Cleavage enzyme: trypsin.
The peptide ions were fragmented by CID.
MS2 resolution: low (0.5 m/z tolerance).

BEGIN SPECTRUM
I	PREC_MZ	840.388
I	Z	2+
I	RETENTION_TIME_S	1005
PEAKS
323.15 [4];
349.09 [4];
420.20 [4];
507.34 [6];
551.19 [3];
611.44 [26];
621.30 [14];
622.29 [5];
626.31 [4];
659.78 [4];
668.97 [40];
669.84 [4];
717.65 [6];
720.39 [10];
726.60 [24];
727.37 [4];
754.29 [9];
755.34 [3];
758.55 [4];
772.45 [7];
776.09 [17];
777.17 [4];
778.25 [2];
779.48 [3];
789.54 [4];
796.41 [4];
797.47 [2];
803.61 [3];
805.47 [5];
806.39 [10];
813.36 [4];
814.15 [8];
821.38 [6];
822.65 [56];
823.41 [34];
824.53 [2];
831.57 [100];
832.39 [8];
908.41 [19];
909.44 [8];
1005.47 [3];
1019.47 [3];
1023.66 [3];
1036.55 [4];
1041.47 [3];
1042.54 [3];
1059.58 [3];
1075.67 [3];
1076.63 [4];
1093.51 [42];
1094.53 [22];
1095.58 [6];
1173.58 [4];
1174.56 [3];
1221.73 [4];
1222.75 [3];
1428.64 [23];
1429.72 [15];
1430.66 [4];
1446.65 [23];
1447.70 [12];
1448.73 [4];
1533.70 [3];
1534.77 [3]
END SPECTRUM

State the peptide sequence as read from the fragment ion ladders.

Given a precursor m/z of 840.388 and a charge of 2+, the neutral mass equals 1678.761 Da.

y series (read from the C-terminus; start 19.018, water plus a proton):
y(n) 349.09: +330.07 = a gap of unknown composition
y(n) 420.20: +71.11 = A
y(n) 507.34: +87.14 = S
y(n) 621.30: +113.96 = N
y(n) 720.39: +99.09 = V
y(n) 821.38: +100.99 = T
y(n) 908.41: +87.03 = S
y(n) 1036.55: +128.14 = K/Q
y(n) 1093.51: +56.96 = G
y(n) 1221.73: +128.22 = K/Q
MH+ exceeds the last y ion by 458.04, corresponding to a gap of unknown composition

The b ions, taken from the N-terminus, build up from a proton (1.007):
b(n) 772.45: +771.44 = a gap of unknown composition
b(n) 1059.58: +287.13 = a gap (could be M + R, or T + W, in either order)
b(n) 1173.58: +114.00 = N
b(n) 1446.65: +273.07 = a gap (could be S + W, in either order)
Delta mass, final b ion to full peptide (MH+ minus water): 215.11 = a gap (could be K/Q + S, or N + T, in either order)

Joining the ladders at b 1446.65 and y 349.09: 114.96 = D

Partial sequence: [gap 458.04](K/Q)G(K/Q)STVNSAD[gap 215.11].

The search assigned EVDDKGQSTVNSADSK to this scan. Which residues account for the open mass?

Gap 458.04 -> EVDD (458.165)
Gap 215.11 -> SK (215.127)
The whole peptide comes to 1678.765 Da, against 1678.761 measured.

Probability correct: 99%
Fragment assignments:
- y3, 349.09
- y4, 420.20
- y5, 507.34
- y12^2, 611.44
- y6, 621.30
- y6 isotope, 622.29
- b6-18, 626.31
- y13^2, 668.97
- y7, 720.39
- y14^2, 726.60
- b7-18, 754.29
- b7, 772.45
- y15^2, 776.09
- y8, 821.38
- precursor-18^2, 831.57
- y9, 908.41
- y9 isotope, 909.44
- y10-17, 1019.47
- y10, 1036.55
- b10-18, 1041.47
- b10, 1059.58
- y11, 1093.51
- y11 isotope, 1094.53
- b11, 1173.58
- b11 isotope, 1174.56
- y12, 1221.73
- y12 isotope, 1222.75
- b14-18, 1428.64
- b14-18 isotope, 1429.72
- b14, 1446.65
- b14 isotope, 1447.70